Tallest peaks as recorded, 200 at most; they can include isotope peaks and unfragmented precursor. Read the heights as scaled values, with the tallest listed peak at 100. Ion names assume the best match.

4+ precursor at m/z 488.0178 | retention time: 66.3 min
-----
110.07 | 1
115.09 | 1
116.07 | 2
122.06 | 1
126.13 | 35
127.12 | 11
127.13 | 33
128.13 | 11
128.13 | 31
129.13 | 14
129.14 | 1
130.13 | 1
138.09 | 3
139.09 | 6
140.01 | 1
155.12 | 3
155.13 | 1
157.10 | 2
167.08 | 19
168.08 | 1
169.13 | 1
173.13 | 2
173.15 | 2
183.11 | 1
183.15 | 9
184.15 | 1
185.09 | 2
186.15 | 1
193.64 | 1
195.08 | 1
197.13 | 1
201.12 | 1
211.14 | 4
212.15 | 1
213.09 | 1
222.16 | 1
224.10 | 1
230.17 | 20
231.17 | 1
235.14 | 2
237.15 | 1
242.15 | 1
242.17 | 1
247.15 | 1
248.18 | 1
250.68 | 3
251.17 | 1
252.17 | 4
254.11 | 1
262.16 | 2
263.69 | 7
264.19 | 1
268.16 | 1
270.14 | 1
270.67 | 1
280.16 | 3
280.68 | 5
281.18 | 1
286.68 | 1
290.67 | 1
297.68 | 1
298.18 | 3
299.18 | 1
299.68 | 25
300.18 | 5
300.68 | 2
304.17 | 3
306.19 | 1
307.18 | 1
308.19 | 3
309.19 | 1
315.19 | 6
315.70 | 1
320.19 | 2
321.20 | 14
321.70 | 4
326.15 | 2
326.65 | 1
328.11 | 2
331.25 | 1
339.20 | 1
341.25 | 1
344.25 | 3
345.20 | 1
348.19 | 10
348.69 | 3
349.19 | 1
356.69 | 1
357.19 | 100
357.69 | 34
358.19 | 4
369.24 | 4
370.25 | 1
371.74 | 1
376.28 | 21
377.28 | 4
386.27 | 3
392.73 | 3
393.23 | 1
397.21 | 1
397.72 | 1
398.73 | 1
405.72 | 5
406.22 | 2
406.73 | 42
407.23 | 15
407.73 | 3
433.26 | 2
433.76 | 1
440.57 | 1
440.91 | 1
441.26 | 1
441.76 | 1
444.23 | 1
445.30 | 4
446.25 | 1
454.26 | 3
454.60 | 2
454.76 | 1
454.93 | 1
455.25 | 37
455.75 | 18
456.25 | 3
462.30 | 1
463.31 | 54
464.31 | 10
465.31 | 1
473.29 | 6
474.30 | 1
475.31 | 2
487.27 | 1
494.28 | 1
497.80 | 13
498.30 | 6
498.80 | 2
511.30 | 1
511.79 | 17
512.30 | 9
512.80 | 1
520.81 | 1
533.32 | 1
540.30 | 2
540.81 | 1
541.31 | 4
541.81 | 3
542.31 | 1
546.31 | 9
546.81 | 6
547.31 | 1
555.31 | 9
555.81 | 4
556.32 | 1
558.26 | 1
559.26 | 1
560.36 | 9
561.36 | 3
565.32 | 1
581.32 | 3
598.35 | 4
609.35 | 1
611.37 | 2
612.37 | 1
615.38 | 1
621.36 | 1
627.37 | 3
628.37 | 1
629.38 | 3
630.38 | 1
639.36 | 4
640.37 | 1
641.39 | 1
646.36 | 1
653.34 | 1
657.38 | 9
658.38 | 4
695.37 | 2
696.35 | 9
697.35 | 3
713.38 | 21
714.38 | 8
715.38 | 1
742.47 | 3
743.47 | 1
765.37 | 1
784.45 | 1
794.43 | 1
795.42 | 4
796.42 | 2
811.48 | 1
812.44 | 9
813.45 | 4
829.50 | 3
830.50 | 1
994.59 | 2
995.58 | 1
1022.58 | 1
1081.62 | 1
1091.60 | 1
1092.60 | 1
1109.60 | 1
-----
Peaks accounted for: 376.28: y1+ | 463.31: y2+ | 560.36: y3+ | 280.68: y3++ | 386.27: b1+ | 193.64: b1++ | 242.17: b2++ | 598.35: b3+ | 299.68: b3++ | 713.38: b4+ | 357.19: b4++ | 812.44: b5+ | 406.73: b5++ | 455.25: b6++ | 1022.58: b7+ | 511.79: b7++ | 1109.60: b8+ | 555.31: b8++ | 445.30: y2-H2O+ | 629.38: y4-H3PO4+ | 315.19: y4-H3PO4++ | 742.47: y5-H3PO4+ | 371.74: y5-H3PO4++ | 829.50: y6-H3PO4+ | 627.37: y10-H3PO4++ | 581.32: b3-NH3+ | 290.67: b3-H2O++ | 695.37: b4-H2O+ | 696.35: b4-NH3+ | 348.19: b4-H2O++ | 794.43: b5-H2O+ | 795.42: b5-NH3+ | 397.72: b5-H2O++ | 446.25: b6-H2O++ | 1091.60: b8-H2O+ | 546.31: b8-H2O++ | 646.36: b10-H3PO4++ | 784.45: a5+ | 994.59: a7+ | 1081.62: a8+ | 157.10: internal PS-CO | 167.08: internal PS-H2O | 169.13: internal VP-CO | 173.13: internal LS-CO | 183.11: internal LS-H2O | 183.15: internal PL-CO | 185.09: internal PS | 197.13: internal VP | 201.12: internal LS | 211.14: internal PL | 213.09: internal PD | 280.16: internal PLS-H2O | 298.18: internal PLS | 328.11: internal PDD | 230.17: cleaved tag | 126.13: reporter | 127.12: reporter | 127.13: reporter | 128.13: reporter | 128.13: reporter | 129.13: reporter | 129.14: reporter | 130.13: reporter | 168.08: internal PS-H2O isotope | 184.15: internal PL-CO isotope | 212.15: internal PL isotope | 231.17: cleaved tag isotope | 281.18: y3++ isotope | 299.18: internal PLS isotope | 300.18: b3++ isotope | 300.68: b3++ 2nd isotope | 315.70: y4-H3PO4++ isotope | 348.69: b4-H2O++ isotope | 349.19: b4-H2O++ 2nd isotope | 357.69: b4++ isotope | 358.19: b4++ 2nd isotope | 377.28: y1+ isotope | 407.23: b5++ isotope | 407.73: b5++ 2nd isotope | 455.75: b6++ isotope | 456.25: b6++ 2nd isotope | 464.31: y2+ isotope | 465.31: y2+ 2nd isotope | 512.30: b7++ isotope | 512.80: b7++ 2nd isotope | 546.81: b8-H2O++ isotope | 547.31: b8-H2O++ 2nd isotope | 555.81: b8++ isotope | 556.32: b8++ 2nd isotope | 561.36: y3+ isotope | 630.38: y4-H3PO4+ isotope | 697.35: b4-NH3+ isotope | 714.38: b4+ isotope | 715.38: b4+ 2nd isotope | 743.47: y5-H3PO4+ isotope | 796.42: b5-NH3+ isotope | 813.45: b5+ isotope | 830.50: y6-H3PO4+ isotope | 995.58: a7+ isotope | 1092.60: b8-H2O+ isotope
Peptide: [TMT6plex]-RPDDVPLSLS[Phospho]PSK[TMT6plex]
Assignment confidence: 95%
Modified residues: a TMT 6/10/11-plex tag on the N-terminus, phosphorylation on S10 and a TMT 6/10/11-plex tag on K13
Chemical formula: C77[13C]8H144N19[15N]2O28P
Theoretical neutral mass: 1948.0436 Da
Error: -0.8 ppm
Source protein: Leucine-rich repeat and WD repeat-containing protein 1 (LRWD1, Q9UFC0)
Residues: 234-246
Protein's organism: Homo sapiens
Stretches of unproven order: L9-S10

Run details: Source species: Homo sapiens. The sample: strain: HuCCT1; material: biliary tract cancer cells; extract: IMAC phosphopeptide enrichment. Digest: trypsin. Spectra from Q Exactive.